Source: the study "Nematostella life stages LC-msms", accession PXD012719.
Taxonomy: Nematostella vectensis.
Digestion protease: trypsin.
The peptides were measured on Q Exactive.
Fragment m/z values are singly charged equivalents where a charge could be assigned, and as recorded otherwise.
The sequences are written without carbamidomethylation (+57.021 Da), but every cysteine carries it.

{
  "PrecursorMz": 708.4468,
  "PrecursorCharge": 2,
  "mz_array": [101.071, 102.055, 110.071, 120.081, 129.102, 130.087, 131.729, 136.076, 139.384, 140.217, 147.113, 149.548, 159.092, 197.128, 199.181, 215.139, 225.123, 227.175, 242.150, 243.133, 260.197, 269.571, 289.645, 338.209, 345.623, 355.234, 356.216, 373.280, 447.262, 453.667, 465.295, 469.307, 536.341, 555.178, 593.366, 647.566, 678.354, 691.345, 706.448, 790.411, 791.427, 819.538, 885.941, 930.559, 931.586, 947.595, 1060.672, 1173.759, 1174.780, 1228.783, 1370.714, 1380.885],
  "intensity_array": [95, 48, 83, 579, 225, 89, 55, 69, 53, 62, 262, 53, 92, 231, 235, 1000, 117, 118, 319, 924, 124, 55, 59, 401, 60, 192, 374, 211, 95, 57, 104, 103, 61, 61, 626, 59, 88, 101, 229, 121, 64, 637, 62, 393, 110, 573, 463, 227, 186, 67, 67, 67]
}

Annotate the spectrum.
{"147.113": "y1 +K", "260.197": "y2 +L", "373.280": "y3 +L", "536.341": "y4 +Y", "593.366": "y5 +G", "706.448": "y6 +I", "819.538": "y7 +L", "947.595": "y8 +Q", "1060.672": "y9 +L", "1173.759": "y10 +L", "243.133": "b2 +EI", "356.216": "b3 +L", "469.307": "b4 +L", "129.102": "y1-H2O", "130.087": "y1-NH3", "930.559": "y8-NH3", "225.123": "b2-H2O", "338.209": "b3-H2O", "102.055": "a1", "215.139": "a2", "199.181": "int(IL-CO)", "227.175": "int(IL)", "242.150": "int(LQ)", "355.234": "int(LLQ)", "447.262": "int(LIGY)", "101.071": "imm(Q)", "136.076": "imm(Y)"}

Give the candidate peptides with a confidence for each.
1. EILLQLIGYLLK (very high, 99%)

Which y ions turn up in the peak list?
y1, y2, y3, y4, y5, y6, y7, y8, y9 and y10.